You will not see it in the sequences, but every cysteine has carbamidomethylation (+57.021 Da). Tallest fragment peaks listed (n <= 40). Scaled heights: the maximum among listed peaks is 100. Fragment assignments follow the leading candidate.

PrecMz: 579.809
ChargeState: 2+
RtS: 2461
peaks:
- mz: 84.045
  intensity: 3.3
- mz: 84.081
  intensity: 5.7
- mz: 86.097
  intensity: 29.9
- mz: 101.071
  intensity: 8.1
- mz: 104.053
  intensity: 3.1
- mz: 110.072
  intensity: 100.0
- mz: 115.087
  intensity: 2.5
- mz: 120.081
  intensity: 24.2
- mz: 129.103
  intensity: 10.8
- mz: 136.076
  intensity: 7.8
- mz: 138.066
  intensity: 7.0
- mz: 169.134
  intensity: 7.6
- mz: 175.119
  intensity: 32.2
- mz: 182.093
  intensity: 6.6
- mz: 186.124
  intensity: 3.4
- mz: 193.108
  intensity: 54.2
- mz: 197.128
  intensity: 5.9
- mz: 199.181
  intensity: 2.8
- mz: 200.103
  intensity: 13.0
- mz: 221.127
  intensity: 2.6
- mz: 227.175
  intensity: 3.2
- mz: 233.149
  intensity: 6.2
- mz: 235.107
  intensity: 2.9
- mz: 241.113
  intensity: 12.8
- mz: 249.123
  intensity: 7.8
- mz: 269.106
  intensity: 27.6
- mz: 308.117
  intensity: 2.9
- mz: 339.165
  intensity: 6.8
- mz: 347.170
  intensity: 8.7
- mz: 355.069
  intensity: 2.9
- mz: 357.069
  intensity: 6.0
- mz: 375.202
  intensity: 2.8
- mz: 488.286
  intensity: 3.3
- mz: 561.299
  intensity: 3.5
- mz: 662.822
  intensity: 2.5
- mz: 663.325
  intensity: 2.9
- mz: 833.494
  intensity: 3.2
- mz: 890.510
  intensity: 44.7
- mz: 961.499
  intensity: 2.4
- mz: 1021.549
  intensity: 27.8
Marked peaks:
- 175.119: y1+
- 833.494: y7+
- 890.510: y8+
- 1021.549: y9+
- 269.106: b2+
- 308.117: b3-H2O+
- 241.113: a2+
- 199.181: internal IL-CO
- 227.175: internal IL
- 375.202: internal GGFI
- 86.097: imm L/I
- 104.053: imm M
- 110.072: imm H
- 120.081: imm F
Candidates, best first: {"HMGGFILIDR": "strong, 90%"}
Protein match: Multifunctional fusion protein (cysC, A0A0H3C9Q7)
Measured neutral mass: 1157.603 Da
Residues whose order the peaks leave open: G4-D9

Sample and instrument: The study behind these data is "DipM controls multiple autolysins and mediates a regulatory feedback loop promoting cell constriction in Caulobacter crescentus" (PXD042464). The sample was sourced from Caulobacter vibrioides. The sample: strain: NA1000 derivative; material: cells; extract: anti-FLAG co-immunoprecipitation after formaldehyde crosslinking. Protease: trypsin. For these measurements the instrument was Q Exactive Plus and fragmentation was done by HCD.